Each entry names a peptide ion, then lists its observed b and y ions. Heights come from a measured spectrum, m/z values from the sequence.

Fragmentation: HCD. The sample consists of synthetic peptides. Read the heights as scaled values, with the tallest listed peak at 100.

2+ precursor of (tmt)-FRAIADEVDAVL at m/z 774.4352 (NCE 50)
132.102;5 y1
231.170;5 y2
377.239;12 b1
452.266;100 b6²⁺
516.303;33 y5
516.787;18 b7²⁺
533.340;10 b2
566.322;3 b8²⁺
604.377;4 b3
623.835;7 b9²⁺
717.461;4 b4
788.498;7 b5
903.525;37 b6
1015.531;5 y10
1032.568;7 b7
1246.663;5 b9

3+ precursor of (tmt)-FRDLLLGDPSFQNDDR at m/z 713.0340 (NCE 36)
175.119;28 y1
267.173;1 b2²⁺
290.146;25 y2
324.687;19 b3²⁺
377.239;1 b1
381.229;5 b4²⁺
405.173;2 y3
437.771;7 b5²⁺
489.717;6 y8²⁺
494.313;7 b6²⁺
519.216;5 y4
522.824;7 b7²⁺
533.340;1 b2
580.337;100 b8²⁺
628.864;2 b9²⁺
647.274;6 y5
648.367;4 b3
672.380;8 b10²⁺
745.914;2 b11²⁺
761.451;2 b4
794.343;10 y6
809.943;2 b12²⁺
866.965;1 b13²⁺
874.535;5 b5
881.375;11 y7
924.478;5 b14²⁺
978.428;68 y8
981.992;5 b15²⁺
987.619;2 b6
1044.640;3 b7
1093.454;2 y9
1150.476;6 y10
1159.667;16 b8
1263.560;3 y11
1489.728;2 y13

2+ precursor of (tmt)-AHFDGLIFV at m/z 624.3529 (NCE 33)
118.086;1 y1
265.155;34 y2
301.207;2 b1
350.684;8 b4²⁺
378.239;1 y3
379.195;100 b5²⁺
435.737;82 b6²⁺
438.266;8 b2
492.279;15 b7²⁺
565.813;1 b8²⁺
585.335;4 b3
700.362;7 b4
757.383;16 b5
870.467;46 b6
983.551;18 b7

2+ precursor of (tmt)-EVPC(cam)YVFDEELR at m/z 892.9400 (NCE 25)
175.119;14 y1
288.203;34 y2
359.213;42 b1
417.246;10 y3
458.281;100 b2
546.288;50 y4
661.315;3 y5
664.303;6 y10²⁺
713.837;6 y11²⁺
715.365;4 b4
808.384;3 y6
878.428;7 b5
907.452;3 y7
977.496;11 b6
1070.515;3 y8
1124.565;3 b7
1230.546;2 y9
1239.592;18 b8
1327.599;39 y10
1368.634;3 b9
1426.667;7 y11
1497.677;7 b10
1610.761;2 b11

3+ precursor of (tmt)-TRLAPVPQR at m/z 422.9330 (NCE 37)
175.119;84 y1
200.619;4 y3²⁺
244.163;50 b2²⁺
298.679;4 y5²⁺
300.705;6 b3²⁺
303.178;6 y2
331.218;10 b1
336.224;44 b4²⁺
384.750;53 b5²⁺
400.230;100 y3
434.284;78 b6²⁺
482.811;8 b7²⁺
487.319;5 b2
499.299;18 y4
546.840;12 b8²⁺
596.352;95 y5
600.403;5 b3
667.389;29 y6
671.440;8 b4
768.493;7 b5
780.473;21 y7
867.561;14 b6

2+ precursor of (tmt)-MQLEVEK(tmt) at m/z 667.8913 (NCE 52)
361.211;100 b1
376.276;33 y1
489.269;81 b2
505.318;12 y2
602.353;18 b3
604.387;7 y3
731.396;18 b4
733.429;3 y4
830.464;1 b5
846.513;1 y5